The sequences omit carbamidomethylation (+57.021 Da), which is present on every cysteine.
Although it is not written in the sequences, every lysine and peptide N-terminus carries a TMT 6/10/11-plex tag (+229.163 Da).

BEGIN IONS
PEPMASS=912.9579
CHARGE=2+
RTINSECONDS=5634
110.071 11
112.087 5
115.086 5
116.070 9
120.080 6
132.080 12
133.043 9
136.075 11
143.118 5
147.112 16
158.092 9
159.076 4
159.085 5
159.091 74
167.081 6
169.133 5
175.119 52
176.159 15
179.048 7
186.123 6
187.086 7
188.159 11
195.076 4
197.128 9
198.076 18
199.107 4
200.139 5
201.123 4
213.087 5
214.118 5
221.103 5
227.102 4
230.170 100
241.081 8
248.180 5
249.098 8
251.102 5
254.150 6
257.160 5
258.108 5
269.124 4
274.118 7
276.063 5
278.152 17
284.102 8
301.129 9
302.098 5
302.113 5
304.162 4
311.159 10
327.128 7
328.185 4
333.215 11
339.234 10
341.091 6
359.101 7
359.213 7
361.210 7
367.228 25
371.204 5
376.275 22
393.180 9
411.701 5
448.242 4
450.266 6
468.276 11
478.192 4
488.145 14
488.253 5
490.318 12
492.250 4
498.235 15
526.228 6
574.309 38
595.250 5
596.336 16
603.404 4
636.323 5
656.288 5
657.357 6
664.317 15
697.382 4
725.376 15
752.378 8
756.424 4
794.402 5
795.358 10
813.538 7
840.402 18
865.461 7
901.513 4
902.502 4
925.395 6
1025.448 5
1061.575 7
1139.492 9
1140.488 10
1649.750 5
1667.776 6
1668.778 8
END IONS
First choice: MSSEMETNIVAVER - 0.90
PTMs: only the fixed ones
Formula: C72[13C]4H130N19[15N]O27S2
Theoretical neutral mass: 1823.8960 Da
Matched intensity: 25%
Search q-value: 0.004
From protein: Multidrug resistance-associated protein 1 (ABCC1, P33527)
Location: 1250-1263
Assignments: {"112.09": "Imm-R-NH3", "158.09": "y1-NH3", "175.12": "y1", "230.17": "tag ion", "304.16": "y2", "333.22": "a1", "361.21": "b1", "448.24": "b2", "636.32": "a4", "664.32": "b4", "795.36": "b5", "901.51": "y8", "1025.45": "b7", "1139.49": "b8", "1140.49": "b8 isotope"}

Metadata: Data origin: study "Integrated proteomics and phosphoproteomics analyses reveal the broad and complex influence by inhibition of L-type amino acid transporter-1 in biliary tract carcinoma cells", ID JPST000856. The sample originates from Homo sapiens. Recorded for this sample: strain: KKU-100; material: biliary tract cancer cells; extract: whole proteome. Protease used: trypsin. Acquired on Q Exactive.